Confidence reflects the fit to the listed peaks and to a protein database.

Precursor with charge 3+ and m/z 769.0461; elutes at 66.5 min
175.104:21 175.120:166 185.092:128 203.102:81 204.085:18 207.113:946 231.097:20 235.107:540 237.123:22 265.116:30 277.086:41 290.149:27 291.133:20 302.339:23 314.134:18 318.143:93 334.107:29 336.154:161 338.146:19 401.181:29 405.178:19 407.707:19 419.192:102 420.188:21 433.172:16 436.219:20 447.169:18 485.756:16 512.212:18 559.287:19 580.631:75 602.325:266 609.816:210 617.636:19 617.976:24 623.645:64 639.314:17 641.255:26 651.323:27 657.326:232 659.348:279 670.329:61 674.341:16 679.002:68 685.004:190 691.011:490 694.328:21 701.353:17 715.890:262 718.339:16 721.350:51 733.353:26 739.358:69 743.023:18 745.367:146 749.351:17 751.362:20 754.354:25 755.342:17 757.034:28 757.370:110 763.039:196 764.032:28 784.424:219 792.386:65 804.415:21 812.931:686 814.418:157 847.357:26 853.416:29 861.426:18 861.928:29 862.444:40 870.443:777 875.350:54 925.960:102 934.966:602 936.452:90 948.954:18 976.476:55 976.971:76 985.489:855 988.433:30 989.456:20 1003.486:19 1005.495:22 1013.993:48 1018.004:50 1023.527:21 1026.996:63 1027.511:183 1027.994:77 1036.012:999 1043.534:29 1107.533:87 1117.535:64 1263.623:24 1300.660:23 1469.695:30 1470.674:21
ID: AYTTEDGHIVTFRPDLNAER
Estimated probability: 99%
Modifications: none; Mass error: +1.3 ppm; Explained intensity: 80%; Bonds covered: 15 of 19; Precursor neutral mass: 2304.116 Da; Residues the ladder does not order: P14-D15, L16-E19
Labelled peaks:
175.12 y1
185.09 int(TT-H2O)
203.10 int(TT)
207.11 a2
231.10 int(TE)
235.11 b2
237.12 int(YT-CO)
265.12 int(YT)
318.14 b3-H2O
336.15 b3
407.71 y7 2+
419.19 b4-H2O
447.17 int(TTED)
485.76 y8 2+
559.29 y9 2+
602.33 y5
609.82 y10 2+
657.33 y17 3+
659.35 y11 2+
691.01 y18 3+
715.89 y12 2+
745.37 y19 3+
763.04 precursor-H2O 3+
784.42 y13 2+
804.42 y14-NH3 2+
812.93 y14 2+
847.36 a8
861.93 y15-NH3 2+
870.44 y15 2+
875.35 b8
925.96 y16-H2O 2+
934.97 y16 2+
976.48 y17-H2O 2+
976.97 y17-NH3 2+
985.49 y17 2+
988.43 b9
1027.00 y18-H2O 2+
1027.51 y18-NH3 2+
1036.01 y18 2+
1117.54 y19 2+
1300.66 y11-NH3

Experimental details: The digestion used trypsin.